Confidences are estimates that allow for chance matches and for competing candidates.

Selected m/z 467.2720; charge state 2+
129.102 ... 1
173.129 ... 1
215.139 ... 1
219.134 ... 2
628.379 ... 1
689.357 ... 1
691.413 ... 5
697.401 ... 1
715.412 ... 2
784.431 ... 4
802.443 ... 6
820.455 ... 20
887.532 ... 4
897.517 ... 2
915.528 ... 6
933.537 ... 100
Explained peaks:
* 219.134 = y2 +SL
* 691.413 = y6
* 820.455 = y7 +E
* 628.379 = b5
* 715.412 = b6 +S
* 802.443 = b7 +S
* 697.401 = b6-H2O
* 784.431 = b7-H2O
* 215.139 = a2
* 933.537 = precursor
Putative peptide: IERKTSSL, secure, 99%
Mods: none; Formula: C39H72N12O14; Monoisotopic mass: 932.5291 Da; Mass error: +0.4 ppm; Intensity explained: 90%; Bonds covered: 5 of 7; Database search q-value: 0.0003; From protein: Protein AATF (AATF, Q9NY61); Position in protein: 472-479; Neutral mass: 932.529 Da; Stretches of unproven order: R3-T5

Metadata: The sample is from Homo sapiens. Sample details: material: primary tumor tissue (large intestine); clinical group: colorectal adenocarcinoma; extract: HLA class I peptides (W6/32 immunoprecipitation). Proteolytic digestion was not part of the sample preparation. The instrument in this experiment was Orbitrap Ascend.